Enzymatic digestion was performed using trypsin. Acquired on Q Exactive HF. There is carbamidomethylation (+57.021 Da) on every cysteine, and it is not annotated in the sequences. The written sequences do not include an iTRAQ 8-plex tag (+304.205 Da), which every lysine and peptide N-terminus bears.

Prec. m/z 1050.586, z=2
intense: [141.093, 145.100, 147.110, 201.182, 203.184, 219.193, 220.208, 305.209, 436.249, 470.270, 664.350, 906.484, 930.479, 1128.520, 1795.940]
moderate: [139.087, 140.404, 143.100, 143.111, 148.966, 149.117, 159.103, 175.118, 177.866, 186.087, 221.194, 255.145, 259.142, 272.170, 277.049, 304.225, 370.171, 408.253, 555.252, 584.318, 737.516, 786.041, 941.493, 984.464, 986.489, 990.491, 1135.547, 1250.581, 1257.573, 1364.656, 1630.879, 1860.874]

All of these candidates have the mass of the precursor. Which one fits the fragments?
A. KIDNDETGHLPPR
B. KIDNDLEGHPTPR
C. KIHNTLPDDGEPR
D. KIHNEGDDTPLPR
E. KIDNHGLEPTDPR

B, sequence KIDNDLEGHPTPR.

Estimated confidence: 0.99
Fragment annotation:
- 175.118: y1+
- 255.145: y2-NH3+
- 272.170: y2+
- 305.209: intact tag
- 470.270: y4+
- 664.350: y6+
- 737.516: b1+
- 906.484: y8+
- 1135.547: y10+
- 1250.581: y11+
- 1630.879: b9+